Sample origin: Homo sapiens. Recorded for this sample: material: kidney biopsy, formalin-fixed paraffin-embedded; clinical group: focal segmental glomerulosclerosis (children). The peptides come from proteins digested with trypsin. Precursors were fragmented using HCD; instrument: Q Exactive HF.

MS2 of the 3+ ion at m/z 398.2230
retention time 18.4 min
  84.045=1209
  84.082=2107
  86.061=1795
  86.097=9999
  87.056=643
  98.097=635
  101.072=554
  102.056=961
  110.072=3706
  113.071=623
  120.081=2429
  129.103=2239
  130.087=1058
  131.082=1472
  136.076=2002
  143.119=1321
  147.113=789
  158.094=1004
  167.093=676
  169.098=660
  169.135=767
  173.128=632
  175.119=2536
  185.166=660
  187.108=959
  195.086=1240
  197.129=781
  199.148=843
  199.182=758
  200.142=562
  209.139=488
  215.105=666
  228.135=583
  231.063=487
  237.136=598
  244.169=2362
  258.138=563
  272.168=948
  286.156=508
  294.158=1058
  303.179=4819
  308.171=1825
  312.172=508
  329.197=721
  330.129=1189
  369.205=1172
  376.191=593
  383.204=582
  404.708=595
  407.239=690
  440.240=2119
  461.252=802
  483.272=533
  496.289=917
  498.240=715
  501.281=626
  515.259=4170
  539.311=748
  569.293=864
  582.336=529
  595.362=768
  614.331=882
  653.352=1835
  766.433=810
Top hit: [Carbamidomethyl]-TLIGHVPDQR
Match probability: 0.50
Competing matches: TLIGH[Carbamidomethyl]VPDQR 0.15
The site of the modification is ambiguous.
Identified fragments for the leading candidate:
  84.045=1209 = Q-17 immonium
  84.082=2107 = ?
  86.061=1795 = ?
  86.097=9999 = L/I immonium
  87.056=643 = ?
  98.097=635 = ?
  101.072=554 = Q immonium
  102.056=961 = ?
  110.072=3706 = H immonium
  113.071=623 = ?
  120.081=2429 = ?
  129.103=2239 = ?
  130.087=1058 = ?
  131.082=1472 = a1
  136.076=2002 = ?
  143.119=1321 = ?
  147.113=789 = ?
  158.094=1004 = y1-17
  167.093=676 = internal GH-28
  169.098=660 = ?
  169.135=767 = internal VP-28
  173.128=632 = ?
  175.119=2536 = y1
  185.166=660 = ?
  187.108=959 = ?
  195.086=1240 = internal GH
  197.129=781 = internal VP
  199.148=843 = ?
  199.182=758 = ?
  200.142=562 = ?
  209.139=488 = internal HV-28
  215.105=666 = ?
  228.135=583 = ?
  231.063=487 = ?
  237.136=598 = internal HV
  244.169=2362 = a2
  258.138=563 = ?
  272.168=948 = ?
  286.156=508 = y2-17
  294.158=1058 = internal GHV
  303.179=4819 = y2
  308.171=1825 = internal IGH
  312.172=508 = ?
  329.197=721 = ?
  330.129=1189 = ?
  369.205=1172 = ?
  376.191=593 = ?
  383.204=582 = ?
  404.708=595 = y7^2
  407.239=690 = internal IGHV
  440.240=2119 = ?
  461.252=802 = y8^2
  483.272=533 = ?
  496.289=917 = ?
  498.240=715 = ?
  501.281=626 = ?
  515.259=4170 = y4
  539.311=748 = ?
  569.293=864 = ?
  582.336=529 = ?
  595.362=768 = ?
  614.331=882 = y5
  653.352=1835 = ?
  766.433=810 = ?